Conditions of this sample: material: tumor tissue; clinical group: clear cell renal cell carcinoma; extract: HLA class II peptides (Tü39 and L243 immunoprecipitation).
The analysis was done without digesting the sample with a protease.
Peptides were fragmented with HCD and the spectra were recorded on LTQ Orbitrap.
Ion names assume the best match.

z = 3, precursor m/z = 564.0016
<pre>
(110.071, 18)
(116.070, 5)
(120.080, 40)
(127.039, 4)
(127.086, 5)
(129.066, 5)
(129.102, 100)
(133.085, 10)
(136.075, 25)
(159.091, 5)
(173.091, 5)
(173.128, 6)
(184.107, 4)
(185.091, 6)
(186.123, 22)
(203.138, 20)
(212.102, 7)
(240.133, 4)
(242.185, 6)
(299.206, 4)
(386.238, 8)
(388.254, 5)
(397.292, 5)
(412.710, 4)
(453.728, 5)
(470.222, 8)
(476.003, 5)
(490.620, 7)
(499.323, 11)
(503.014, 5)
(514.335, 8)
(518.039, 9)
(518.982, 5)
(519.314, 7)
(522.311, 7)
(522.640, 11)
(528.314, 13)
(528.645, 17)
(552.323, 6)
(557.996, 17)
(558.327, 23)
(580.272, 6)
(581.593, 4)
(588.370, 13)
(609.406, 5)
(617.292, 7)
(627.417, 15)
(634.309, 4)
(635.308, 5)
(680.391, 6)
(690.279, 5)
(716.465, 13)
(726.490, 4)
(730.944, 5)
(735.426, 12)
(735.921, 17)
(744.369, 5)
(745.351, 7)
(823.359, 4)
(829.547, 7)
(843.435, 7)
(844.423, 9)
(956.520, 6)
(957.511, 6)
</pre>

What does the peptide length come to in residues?
Its length is 15 residues.

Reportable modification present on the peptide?
None.

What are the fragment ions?
203.14: y2, 388.25: y4, 588.37: y6, 716.47: y7, 829.55: y8, 730.94: y13 2+, 212.10: b2-H2O, 470.22: b4-NH3, 617.29: b5-NH3, 744.37: b6-H2O, 745.35: b6-NH3, 843.44: b7-H2O, 844.42: b7-NH3, 956.52: b8-H2O, 735.43: b13-H2O 2+, 735.92: b13-NH3 2+, 558.00: p-H2O 3+, 558.33: p-NH3 3+, 299.21: internal LGK, 386.24: internal KSLG, 120.08: imm F

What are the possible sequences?
QTKEFQVLKSLGKLA
How sure: 99%

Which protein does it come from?
Beta-galactoside alpha-2,6-sialyltransferase 1 (ST6GAL1, P15907), residues 41 to 55.

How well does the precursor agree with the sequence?
Calc. m/z 564.0014, error +0.3 ppm.

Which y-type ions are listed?
y2, y4, y6, y7, y8 and y13.

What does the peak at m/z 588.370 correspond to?
m/z 588.370 corresponds to y6, i.e. the last 6 residues (SLGKLA), charge 1+.